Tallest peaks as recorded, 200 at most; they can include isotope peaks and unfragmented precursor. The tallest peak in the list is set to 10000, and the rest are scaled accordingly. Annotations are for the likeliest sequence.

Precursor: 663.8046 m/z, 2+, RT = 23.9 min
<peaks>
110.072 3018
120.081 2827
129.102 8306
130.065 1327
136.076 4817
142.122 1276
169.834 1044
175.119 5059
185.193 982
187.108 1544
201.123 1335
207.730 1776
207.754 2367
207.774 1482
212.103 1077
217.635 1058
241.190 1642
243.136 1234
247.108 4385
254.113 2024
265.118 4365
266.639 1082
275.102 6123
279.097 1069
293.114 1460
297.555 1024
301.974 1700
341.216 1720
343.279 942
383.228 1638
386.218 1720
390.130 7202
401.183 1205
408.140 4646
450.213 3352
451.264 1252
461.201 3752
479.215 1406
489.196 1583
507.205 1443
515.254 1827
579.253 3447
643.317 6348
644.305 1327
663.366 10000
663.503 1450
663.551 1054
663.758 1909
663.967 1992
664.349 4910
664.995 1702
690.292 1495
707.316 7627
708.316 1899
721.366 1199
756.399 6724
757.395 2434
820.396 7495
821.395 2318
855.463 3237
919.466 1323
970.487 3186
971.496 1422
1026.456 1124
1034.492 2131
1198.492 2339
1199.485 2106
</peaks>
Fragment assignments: 175.12 [y(1)], 450.21 [y(4)], 579.25 [y(5)], 707.32 [y(6)], 820.40 [y(7)], 919.47 [y(8)], 1034.49 [y(9)], 293.11 [b(2)], 408.14 [b(3)], 507.21 [b(4)], 515.25 [y(5)-CH4SO], 643.32 [y(6)-CH4SO], 690.29 [y(6)-NH3], 756.40 [y(7)-CH4SO], 855.46 [y(8)-CH4SO], 970.49 [y(9)-CH4SO], 275.10 [b(2)-H2O], 390.13 [b(3)-H2O], 489.20 [b(4)-H2O], 265.12 [a(2)], 479.22 [a(4)], 279.10 [int(YD)], 341.22 [int(VIQ)], 136.08 [imm. Y], 708.32 [y(6) isotope], 821.40 [y(7) isotope], 971.50 [y(9)-CH4SO isotope]
Best candidate: EYDVIQEGM[Oxidation]AR
P(correct): 99%
Modified residues: oxidation on M9
Formula: C55H87N15O21S
Calculated mass: 1325.5922 Da
Share of listed intensity explained: 52%
Neutral mass: 1325.595 Da
Order not shown by the fragments: E1-Y2, G8-A10

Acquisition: Enzyme: trypsin. MS/MS on Q Exactive, fragmentation by HCD.